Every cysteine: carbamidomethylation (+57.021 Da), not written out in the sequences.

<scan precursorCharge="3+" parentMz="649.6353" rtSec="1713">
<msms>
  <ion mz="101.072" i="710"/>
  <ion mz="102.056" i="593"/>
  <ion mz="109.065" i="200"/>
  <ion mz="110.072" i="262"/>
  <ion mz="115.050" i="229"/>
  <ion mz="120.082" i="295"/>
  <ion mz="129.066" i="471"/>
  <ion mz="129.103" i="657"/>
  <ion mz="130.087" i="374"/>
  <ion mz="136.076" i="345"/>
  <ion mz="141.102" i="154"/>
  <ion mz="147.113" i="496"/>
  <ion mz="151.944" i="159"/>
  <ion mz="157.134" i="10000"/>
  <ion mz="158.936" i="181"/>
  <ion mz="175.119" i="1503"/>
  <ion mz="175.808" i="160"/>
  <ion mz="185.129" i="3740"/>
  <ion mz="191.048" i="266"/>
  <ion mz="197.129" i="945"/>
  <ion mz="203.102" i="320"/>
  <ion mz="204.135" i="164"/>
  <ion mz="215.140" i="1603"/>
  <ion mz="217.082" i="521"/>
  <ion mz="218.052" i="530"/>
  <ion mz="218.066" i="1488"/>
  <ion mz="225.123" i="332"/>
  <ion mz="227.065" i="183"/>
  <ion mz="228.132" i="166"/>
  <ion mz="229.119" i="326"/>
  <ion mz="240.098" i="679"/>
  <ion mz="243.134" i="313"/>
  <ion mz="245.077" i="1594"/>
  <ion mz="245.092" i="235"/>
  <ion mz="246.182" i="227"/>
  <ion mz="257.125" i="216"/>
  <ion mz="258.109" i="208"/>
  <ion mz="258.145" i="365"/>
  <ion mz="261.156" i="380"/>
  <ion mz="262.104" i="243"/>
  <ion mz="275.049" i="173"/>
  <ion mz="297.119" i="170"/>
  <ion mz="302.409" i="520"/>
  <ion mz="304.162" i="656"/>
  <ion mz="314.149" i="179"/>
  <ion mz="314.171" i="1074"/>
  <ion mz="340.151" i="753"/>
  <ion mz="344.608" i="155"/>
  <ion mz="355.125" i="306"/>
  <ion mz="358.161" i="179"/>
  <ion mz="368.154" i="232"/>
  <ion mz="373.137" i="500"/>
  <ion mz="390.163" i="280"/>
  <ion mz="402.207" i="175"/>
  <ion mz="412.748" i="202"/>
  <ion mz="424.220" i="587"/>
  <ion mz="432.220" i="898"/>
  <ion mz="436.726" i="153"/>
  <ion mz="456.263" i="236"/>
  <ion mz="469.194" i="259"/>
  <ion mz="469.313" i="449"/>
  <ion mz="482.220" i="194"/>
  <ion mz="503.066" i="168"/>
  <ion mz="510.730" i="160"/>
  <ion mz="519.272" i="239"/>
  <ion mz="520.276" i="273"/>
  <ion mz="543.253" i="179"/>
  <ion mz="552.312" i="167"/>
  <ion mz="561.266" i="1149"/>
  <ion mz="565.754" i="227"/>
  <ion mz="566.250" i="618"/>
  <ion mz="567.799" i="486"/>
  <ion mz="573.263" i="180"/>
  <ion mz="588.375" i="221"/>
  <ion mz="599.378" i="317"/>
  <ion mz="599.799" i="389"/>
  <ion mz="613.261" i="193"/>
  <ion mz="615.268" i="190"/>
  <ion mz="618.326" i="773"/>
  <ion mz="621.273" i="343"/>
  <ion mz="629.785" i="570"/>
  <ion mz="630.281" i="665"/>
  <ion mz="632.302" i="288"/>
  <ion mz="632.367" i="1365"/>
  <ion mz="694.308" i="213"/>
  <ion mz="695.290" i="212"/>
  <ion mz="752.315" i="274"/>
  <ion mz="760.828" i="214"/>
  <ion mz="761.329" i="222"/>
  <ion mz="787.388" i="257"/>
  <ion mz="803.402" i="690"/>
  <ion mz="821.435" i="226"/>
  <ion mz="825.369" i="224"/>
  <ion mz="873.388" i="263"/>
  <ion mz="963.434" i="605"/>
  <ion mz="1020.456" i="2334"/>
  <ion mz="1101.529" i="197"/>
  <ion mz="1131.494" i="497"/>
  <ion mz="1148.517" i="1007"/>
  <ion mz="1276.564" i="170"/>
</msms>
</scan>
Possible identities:
- AIEIDEQQGCK[GG]EQER (confidence 99%)
Mods: a diglycine remnant of ubiquitin on K11 | Chemical formula: C77H127N25O32S | Precursor mass error: +2.1 ppm | Bond coverage: 12 of 14 | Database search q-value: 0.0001 | Protein's organism: Homo sapiens | Order not shown by the fragments: A1-I2, D5-E6
Annotated peaks: 101.07 [Q immonium]; 102.06 [E immonium]; 157.13 [a2]; 175.12 [y1]; 185.13 [b2]; 215.14 [int(IE-CO)]; 217.08 [int(DE-CO)]; 225.12 [int(IE-H2O)]; 227.07 [int(DE-H2O)]; 229.12 [int(ID)]; 240.10 [int(EQ-H2O)]; 243.13 [int(IE)]; 245.08 [int(DE)]; 257.13 [int(QQ)]; 258.11 [int(EQ)]; 304.16 [y2]; 314.15 [int(QQG)]; 314.17 [b3]; 340.15 [int(EID-H2O)]; 355.13 [int(DEQ-H2O)]; 358.16 [int(EID)]; 373.14 [int(DEQ)]; 402.21 [y5²⁺]; 432.22 [y3]; 482.22 [y6²⁺]; 510.73 [y7²⁺]; 543.25 [y4-H2O]; 561.27 [y4]; 565.75 [y8-H2O²⁺]; 566.25 [y8-NH3²⁺]; 629.79 [y9-H2O²⁺]; 630.28 [y9-NH3²⁺]; 694.31 [y10-H2O²⁺]; 752.32 [y11-NH3²⁺]; 760.83 [y11²⁺]; 761.33 [y11²⁺ iso1]; 803.40 [y5]; 963.43 [y6]; 1020.46 [y7]; 1131.49 [y8-NH3]; 1148.52 [y8]; 1276.56 [y9]

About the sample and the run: Origin (species): Homo sapiens. Recorded for this sample: strain: U2OS; material: cells; treatment: MG132 (proteasome inhibitor); dose: 10 µM; time: 4 h; medium: DMEM with 10% fetal bovine serum; extract: diGly (K-ε-GG) antibody enrichment; fraction: pool P1. The protease here was trypsin. Spectra were recorded on Q Exactive using HCD fragmentation.